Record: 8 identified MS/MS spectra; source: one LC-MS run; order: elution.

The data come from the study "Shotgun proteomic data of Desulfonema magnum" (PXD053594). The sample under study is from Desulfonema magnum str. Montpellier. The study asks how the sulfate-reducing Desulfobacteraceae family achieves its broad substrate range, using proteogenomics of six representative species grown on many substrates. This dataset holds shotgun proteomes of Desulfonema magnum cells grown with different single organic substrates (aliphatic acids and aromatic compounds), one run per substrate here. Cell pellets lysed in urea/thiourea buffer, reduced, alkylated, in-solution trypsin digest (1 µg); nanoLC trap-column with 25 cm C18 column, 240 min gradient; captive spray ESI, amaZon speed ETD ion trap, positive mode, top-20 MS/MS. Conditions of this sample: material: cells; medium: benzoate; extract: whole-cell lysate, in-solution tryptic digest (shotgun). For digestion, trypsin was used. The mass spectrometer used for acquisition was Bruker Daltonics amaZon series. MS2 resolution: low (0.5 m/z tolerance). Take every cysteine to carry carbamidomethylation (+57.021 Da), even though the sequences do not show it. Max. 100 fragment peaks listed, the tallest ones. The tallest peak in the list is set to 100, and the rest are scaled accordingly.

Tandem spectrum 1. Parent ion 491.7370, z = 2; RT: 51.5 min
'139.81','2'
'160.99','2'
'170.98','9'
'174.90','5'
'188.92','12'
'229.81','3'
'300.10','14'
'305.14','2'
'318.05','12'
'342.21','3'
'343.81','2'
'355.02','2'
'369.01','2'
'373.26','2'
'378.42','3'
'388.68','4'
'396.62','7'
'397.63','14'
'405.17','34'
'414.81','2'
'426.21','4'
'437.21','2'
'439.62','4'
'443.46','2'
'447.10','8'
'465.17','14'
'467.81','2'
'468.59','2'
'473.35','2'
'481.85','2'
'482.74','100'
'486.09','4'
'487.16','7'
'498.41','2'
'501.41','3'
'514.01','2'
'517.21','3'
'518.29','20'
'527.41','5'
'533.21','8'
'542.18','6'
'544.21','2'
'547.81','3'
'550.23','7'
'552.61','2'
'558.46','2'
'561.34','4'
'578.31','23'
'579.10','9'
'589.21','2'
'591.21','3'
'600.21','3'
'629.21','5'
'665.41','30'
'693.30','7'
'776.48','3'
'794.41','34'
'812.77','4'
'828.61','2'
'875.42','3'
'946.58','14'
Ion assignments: b2-H2O 170.98, b2 188.92, b3-H2O 300.10, b3 318.05, y6^2+ 397.63, y3 405.17, b4-H2O 447.10, b4 465.17, precursor-H2O^2+ 482.74, y4 518.29, b5 578.31, y5 665.41, b6 693.30, y6 794.41
Best candidate: STEFLDDR (99%)
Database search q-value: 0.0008; Observed mass: 981.459 Da; Order not shown by the fragments: S1-T2, D7-R8

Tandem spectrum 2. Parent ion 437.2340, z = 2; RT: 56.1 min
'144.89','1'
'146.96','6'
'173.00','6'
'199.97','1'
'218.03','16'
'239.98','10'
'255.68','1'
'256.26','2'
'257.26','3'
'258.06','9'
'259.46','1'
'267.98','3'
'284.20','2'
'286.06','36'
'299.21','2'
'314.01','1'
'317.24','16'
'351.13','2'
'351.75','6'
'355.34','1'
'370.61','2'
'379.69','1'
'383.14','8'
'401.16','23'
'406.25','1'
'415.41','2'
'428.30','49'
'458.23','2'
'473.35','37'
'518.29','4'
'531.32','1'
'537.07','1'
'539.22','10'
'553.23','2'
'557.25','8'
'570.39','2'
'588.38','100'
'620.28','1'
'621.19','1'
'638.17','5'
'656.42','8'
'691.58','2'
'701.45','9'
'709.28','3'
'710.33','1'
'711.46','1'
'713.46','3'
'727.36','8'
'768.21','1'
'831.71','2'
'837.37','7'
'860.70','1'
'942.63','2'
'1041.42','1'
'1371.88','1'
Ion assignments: y1 146.96, b2 173.00, y2 218.03, a3 258.06, b3-H2O 267.98, b3 286.06, y3 317.24, y7^2+ 351.13, b4-H2O 383.14, b4 401.16, precursor-H2O^2+ 428.30, b5 458.23, y5 473.35, b6-H2O 539.22, b6 557.25, y6 588.38, b7-H2O 638.17, b7 656.42, y7 701.45, b8-H2O 709.28, b8-H2O iso1 710.33, b8 727.36
Best candidate: DGLDGVVAK (99%)
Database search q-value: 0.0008; Observed mass: 872.453 Da; Order not shown by the fragments: D1-G2

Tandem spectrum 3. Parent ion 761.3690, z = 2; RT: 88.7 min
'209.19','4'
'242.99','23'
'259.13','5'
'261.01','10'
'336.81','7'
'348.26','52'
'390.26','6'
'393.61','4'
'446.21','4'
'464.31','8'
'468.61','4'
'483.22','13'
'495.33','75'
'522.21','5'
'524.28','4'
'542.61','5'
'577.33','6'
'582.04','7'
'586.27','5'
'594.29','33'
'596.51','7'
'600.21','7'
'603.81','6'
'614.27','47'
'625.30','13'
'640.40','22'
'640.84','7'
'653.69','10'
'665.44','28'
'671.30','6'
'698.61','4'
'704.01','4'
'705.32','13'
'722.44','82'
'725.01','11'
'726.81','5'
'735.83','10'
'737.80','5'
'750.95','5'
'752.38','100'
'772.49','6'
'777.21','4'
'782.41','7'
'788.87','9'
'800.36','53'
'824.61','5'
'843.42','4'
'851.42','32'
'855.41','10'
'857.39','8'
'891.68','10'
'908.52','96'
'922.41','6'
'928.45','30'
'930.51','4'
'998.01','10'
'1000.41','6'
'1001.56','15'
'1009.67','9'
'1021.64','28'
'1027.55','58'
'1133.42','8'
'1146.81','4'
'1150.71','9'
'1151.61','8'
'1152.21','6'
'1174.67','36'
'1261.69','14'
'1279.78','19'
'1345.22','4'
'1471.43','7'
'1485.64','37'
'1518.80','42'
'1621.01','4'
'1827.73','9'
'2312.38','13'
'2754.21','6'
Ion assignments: y3 348.26, b4-H2O 483.22, y4 495.33, y5-NH3 577.33, a5 586.27, y5 594.29, b5-H2O 596.51, b5 614.27, y12^2+ 640.40, y6 665.44, b6 671.30, y7-NH3 or y13^2+ 705.32, y7 722.44, precursor-H2O^2+ 752.38, a7 772.49, b7-H2O 782.41, b7 800.36, y8 851.42, b8 857.39, y9 908.52, b9 928.45, b10-H2O 1009.67, y10 1021.64, b10 1027.55, y11 1150.71, y11 iso1 1151.61, b11 1174.67, b12 1261.69, y12 1279.78
Best candidate: IEEELGEGAVFSNK (99%)
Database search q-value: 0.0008; Observed mass: 1520.723 Da; Order not shown by the fragments: I1-E2, N13-K14

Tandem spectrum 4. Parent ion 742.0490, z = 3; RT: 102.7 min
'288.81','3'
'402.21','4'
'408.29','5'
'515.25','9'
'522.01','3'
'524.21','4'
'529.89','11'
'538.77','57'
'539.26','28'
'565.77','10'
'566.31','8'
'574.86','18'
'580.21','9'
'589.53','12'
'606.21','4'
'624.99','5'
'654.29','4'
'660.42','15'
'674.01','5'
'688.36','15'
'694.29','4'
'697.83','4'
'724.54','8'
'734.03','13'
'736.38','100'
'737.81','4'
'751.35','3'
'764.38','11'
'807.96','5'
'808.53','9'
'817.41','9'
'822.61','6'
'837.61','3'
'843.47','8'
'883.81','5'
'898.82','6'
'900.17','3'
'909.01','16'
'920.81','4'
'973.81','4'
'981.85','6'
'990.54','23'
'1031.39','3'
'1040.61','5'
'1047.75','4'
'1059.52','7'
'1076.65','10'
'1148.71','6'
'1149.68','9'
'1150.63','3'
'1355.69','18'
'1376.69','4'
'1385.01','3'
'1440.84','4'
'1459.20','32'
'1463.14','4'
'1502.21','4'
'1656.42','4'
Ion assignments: y4 408.29, b11-H2O^2+ 515.25, b11^2+ 524.21, y11-H2O^2+ 529.89, y11^2+ 538.77, b12-H2O^2+ 565.77, b12^2+ 574.86, y12-H2O^2+ 580.21, y12^2+ 589.53, y20^3+ 660.42, y21^3+ 694.29, precursor-H2O^3+ 736.38, b15^2+ 737.81, b8 764.38, b17-H2O^2+ 807.96, b17^2+ 817.41, b18-H2O^2+ 843.47, b19-H2O^2+ 900.17, b19^2+ 909.01, y21^2+ 1040.61, b11 1047.75, y11-NH3 1059.52, y11 1076.65, b12 1148.71, b14-H2O 1355.69
Best candidate: SGTPVQGHIGLTPQTASALGGFK (90%)
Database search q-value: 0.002; Observed mass: 2223.125 Da; Order not shown by the fragments: S1-G2, P4-H8, I9-L11, P13-T15, A16-S17, A18-L19, G20-K23

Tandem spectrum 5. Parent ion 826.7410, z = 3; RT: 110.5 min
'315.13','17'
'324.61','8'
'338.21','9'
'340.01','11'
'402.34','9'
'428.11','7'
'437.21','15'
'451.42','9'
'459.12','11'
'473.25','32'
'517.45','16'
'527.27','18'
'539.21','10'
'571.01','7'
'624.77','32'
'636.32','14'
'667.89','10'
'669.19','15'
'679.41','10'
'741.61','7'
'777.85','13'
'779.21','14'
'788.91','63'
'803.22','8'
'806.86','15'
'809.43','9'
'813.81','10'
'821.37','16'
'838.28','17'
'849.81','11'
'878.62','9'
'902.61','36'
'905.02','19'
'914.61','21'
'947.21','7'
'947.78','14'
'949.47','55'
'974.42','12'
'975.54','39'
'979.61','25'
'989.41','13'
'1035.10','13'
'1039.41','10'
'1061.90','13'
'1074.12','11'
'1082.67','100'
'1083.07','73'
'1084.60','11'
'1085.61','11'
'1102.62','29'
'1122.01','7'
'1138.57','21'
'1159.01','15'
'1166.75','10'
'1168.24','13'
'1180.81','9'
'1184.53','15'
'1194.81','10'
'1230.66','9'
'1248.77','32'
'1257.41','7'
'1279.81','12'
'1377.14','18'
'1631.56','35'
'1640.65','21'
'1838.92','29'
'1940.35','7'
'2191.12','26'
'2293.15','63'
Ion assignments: b3 315.13, y4 402.34, b5 527.27, y12^2+ 624.77, y15^2+ 788.91, b7 803.22, y16^2+ 838.28, b8 902.61, y9 947.21, b18^2+ 974.42, b9 989.41, b19^2+ 1039.41, y20^2+ 1082.67, b10-H2O 1084.60, b10-NH3 1085.61, b10 1102.62, b21-H2O^2+ 1122.01, y21-NH3^2+ or y21-H2O^2+ 1138.57, b22^2+ 1166.75, b11 1230.66, y12 1248.77, y17 1838.92, y21 2293.15
Best candidate: GKEPDLYVSLKPGFEATDELAAK (99%)
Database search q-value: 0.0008; Observed mass: 2477.201 Da; Order not shown by the fragments: G1-K2, P4-D5, P12-F14, E15-D18, L20-A22

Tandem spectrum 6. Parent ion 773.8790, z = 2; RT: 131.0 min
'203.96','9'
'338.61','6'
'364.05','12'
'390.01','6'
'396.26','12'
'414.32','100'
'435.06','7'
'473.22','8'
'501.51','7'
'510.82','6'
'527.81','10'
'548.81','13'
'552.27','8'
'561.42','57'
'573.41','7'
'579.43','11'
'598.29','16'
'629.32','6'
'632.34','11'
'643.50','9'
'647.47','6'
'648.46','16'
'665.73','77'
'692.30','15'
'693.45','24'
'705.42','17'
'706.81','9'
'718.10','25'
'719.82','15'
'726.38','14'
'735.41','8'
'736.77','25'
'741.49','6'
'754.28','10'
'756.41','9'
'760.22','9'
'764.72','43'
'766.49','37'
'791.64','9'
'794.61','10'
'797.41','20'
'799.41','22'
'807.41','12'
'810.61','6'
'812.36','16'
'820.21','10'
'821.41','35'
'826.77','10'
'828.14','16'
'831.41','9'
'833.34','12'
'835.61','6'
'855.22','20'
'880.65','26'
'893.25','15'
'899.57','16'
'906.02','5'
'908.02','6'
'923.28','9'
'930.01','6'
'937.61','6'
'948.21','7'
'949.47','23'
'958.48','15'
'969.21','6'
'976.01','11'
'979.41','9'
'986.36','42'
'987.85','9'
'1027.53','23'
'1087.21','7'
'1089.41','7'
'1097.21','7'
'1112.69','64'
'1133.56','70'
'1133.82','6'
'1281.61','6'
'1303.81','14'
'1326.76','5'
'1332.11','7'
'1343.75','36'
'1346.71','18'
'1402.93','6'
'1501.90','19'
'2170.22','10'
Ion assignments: y2 203.96, b3 364.05, y4-H2O 396.26, y4 414.32, b4 435.06, y5 561.42, b5 598.29, y11^2+ 665.73, y6 692.30, b6 726.38, precursor-H2O^2+ 764.72, y7 821.41, b7 855.22, y8 949.47, a8 958.48, b8-NH3 969.21, b8 986.36, y9 1112.69, b9 1133.56, b11-NH3 1326.76, b11 1343.75
Best candidate: SEFAYQEMFPLGK (99%)
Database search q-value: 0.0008; Observed mass: 1545.743 Da; Order not shown by the fragments: S1-E2, P10-L11, G12-K13

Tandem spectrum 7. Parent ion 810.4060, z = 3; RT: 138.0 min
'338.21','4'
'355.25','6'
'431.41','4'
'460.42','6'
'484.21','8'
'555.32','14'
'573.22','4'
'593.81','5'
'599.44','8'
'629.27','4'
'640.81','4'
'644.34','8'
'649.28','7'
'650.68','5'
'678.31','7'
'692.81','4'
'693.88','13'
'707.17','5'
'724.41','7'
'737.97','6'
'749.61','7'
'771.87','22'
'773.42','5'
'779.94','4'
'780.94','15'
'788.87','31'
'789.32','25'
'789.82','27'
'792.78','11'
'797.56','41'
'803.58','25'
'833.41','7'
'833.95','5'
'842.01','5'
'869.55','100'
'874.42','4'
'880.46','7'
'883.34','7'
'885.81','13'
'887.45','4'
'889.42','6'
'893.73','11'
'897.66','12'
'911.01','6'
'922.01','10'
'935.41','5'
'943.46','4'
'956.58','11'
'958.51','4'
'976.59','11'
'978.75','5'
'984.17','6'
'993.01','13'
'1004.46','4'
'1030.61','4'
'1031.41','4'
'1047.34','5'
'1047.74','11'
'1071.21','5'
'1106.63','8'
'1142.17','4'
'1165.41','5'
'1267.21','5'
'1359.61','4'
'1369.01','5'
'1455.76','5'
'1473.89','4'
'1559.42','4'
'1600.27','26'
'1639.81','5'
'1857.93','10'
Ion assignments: b13^2+ 593.81, b14^2+ 650.68, b15^2+ 693.88, b17-H2O^2+ 771.87, b17^2+ 780.94, y8 869.55, b19^2+ 885.81, b20^2+ 943.46, y9 956.58, a11 958.51, b21-H2O^2+ 984.17, b21^2+ 993.01, b23^2+ 1106.63, b24^2+ 1142.17, b16-H2O 1455.76, b16 1473.89, b18-H2O 1639.81, a20 1857.93
Best candidate: GIGASAMGFGHSLISSSPIDVNLAK (90%)
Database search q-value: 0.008; Observed mass: 2428.196 Da; Order not shown by the fragments: G1-L13, P18-I19, N22-L23

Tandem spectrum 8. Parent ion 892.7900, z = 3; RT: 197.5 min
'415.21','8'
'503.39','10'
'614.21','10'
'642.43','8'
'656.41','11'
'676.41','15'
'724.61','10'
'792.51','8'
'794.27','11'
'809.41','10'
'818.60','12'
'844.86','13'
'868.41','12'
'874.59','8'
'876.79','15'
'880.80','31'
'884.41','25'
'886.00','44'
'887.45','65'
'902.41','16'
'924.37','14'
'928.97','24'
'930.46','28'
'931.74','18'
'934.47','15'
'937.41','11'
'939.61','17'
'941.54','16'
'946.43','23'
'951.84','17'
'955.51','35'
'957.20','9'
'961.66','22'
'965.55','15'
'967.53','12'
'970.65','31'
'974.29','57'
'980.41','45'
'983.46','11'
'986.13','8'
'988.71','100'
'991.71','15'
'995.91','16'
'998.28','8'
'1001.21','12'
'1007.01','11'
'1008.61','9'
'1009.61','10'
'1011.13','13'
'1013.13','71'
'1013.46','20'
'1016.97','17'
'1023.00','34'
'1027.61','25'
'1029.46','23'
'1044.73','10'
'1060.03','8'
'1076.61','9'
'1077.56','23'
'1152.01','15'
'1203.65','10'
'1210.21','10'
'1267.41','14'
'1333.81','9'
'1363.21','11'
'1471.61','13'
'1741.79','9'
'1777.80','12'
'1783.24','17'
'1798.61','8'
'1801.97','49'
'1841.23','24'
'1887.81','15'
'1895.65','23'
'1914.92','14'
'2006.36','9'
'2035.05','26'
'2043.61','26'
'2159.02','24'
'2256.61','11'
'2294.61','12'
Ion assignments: y4 503.39, b14^2+ 724.61, y16-H2O^2+ 792.51, y7 818.60, b17^2+ 844.86, b19^2+ 930.46, a9 946.43, y9-H2O 970.65, b9 974.29, b20^2+ 980.41, y9 988.71, y20^2+ 1023.00, b23^2+ 1152.01, b12 1203.65, b18 1801.97
Best candidate: FLEGGEVEITGAFPAGIIGTTLENLK (90%)
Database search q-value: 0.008; Observed mass: 2675.348 Da; Order not shown by the fragments: F1-E6, V7-I9, T10-A12, F13-P14, A15-I17, T21-L22, N24-K26